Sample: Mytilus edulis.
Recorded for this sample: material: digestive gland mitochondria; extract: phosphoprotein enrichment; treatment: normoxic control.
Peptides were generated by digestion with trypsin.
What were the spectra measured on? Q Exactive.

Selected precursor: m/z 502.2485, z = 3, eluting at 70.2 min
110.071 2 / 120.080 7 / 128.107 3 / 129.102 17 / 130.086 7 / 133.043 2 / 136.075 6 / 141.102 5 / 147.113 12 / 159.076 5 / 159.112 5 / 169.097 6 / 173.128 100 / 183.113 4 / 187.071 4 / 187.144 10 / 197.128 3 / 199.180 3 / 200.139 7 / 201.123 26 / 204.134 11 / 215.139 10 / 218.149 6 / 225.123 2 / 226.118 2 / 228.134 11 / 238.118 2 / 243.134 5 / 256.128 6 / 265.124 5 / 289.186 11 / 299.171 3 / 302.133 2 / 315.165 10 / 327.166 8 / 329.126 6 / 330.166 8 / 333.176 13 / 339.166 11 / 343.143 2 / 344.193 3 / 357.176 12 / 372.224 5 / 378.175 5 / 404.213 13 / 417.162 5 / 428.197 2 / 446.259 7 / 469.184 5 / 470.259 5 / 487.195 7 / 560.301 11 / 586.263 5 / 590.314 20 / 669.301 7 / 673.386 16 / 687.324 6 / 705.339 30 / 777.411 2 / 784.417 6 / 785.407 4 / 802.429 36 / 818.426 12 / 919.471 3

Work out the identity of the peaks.
y1-H2O 129.102
y1-NH3 130.086
imm C(cam) 133.043
y1 147.113
b2 159.076
y2-H2O 200.139
y2-NH3 201.123
y2 218.149
internal GPA 226.118
a3 228.134
b3-H2O 238.118
b3 256.128
y3 289.186
a4 299.171
internal DSV 302.133
b4 327.166
internal PAC(+57.02) 329.126
internal VDAA 357.176
y4 404.213
internal DSVD 417.162
internal PAC(+57.02)V 428.197
b5-H2O 469.184
b5 487.195
b6 586.263
y6 590.314
b7-H2O 669.301
y7 705.339
y8 818.426
y9 919.471

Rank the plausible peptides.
{"TGPAC(+57.02)VTLDSVDAAK": "very strong"}
Further peaks fit a co-eluting peptide: SLELNIEGK, 2+, precursor 501.78. Ions: y2 204.134, b3 330.166, y3 333.176, y4 446.259, y5 560.301, y6 673.386, y7 802.429